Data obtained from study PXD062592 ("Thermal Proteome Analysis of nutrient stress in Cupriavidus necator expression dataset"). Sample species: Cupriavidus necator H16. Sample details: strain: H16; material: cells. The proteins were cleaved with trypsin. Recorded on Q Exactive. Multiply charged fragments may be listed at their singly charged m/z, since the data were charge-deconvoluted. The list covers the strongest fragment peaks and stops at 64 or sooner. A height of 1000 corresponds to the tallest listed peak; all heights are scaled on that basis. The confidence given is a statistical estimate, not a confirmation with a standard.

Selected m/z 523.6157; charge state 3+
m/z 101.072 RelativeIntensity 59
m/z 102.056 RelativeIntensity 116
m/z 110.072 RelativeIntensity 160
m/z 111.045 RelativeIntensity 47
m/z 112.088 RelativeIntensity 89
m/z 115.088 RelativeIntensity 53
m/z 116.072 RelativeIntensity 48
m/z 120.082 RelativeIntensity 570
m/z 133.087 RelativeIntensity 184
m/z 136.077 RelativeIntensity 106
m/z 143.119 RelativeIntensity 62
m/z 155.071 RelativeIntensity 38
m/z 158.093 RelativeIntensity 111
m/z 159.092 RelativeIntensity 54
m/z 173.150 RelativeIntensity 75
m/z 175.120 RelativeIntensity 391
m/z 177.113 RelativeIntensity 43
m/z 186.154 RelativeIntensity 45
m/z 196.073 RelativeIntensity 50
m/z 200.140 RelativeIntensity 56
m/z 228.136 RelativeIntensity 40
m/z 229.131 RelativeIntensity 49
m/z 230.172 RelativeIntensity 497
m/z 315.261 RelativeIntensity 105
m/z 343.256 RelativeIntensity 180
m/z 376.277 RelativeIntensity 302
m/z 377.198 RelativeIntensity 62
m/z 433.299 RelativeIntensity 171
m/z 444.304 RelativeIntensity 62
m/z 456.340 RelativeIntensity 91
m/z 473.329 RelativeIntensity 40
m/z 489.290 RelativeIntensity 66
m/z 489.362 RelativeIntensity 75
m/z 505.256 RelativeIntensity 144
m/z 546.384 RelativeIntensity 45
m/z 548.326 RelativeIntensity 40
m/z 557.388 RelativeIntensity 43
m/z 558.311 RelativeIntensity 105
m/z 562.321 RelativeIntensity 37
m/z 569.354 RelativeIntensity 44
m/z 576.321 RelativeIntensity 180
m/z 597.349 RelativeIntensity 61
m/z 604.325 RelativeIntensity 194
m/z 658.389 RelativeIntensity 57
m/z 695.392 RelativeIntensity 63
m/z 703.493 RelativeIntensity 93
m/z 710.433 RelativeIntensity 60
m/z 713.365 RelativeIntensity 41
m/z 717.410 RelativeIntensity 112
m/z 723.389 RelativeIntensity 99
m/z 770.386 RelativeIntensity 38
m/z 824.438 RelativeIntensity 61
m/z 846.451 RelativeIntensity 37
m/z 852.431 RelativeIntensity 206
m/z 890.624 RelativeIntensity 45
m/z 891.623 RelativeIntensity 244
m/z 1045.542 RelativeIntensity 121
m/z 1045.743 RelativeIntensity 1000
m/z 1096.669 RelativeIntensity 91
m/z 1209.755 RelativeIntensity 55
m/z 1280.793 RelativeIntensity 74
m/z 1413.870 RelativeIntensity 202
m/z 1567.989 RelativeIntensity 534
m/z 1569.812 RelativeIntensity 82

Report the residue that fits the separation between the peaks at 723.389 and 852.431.
Gap of 129.042 observed, consistent with residue mass 129.043 for glutamate (E).

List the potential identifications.
[+229.1629]-GTTSFEIVQMAR
Probability correct: 99%
Next best: nothing close

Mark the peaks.
101.07 (Imm-Q) | 102.06 (Imm-E) | 112.09 (Imm-R-NH3) | 120.08 (Imm-F) | 158.09 (y1-NH3) | 175.12 (y1) | 229.13 (y2-NH3) | 230.17 (whole tag) | 377.20 (y3) | 489.29 (b3) | 505.26 (y4) | 548.33 (a4) | 558.31 (b4-H2O) | 576.32 (b4) | 604.33 (y5) | 695.39 (a5) | 717.41 (y6) | 723.39 (b5) | 824.44 (a6) | 846.45 (y7) | 852.43 (b6)

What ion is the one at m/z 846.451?
m/z 846.451, ion y7, the last 7 residues (EIVQMAR), charge 1+.

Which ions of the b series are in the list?
b3, b4, b5 and b6.

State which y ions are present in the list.
y1, y3, y4, y5, y6 and y7.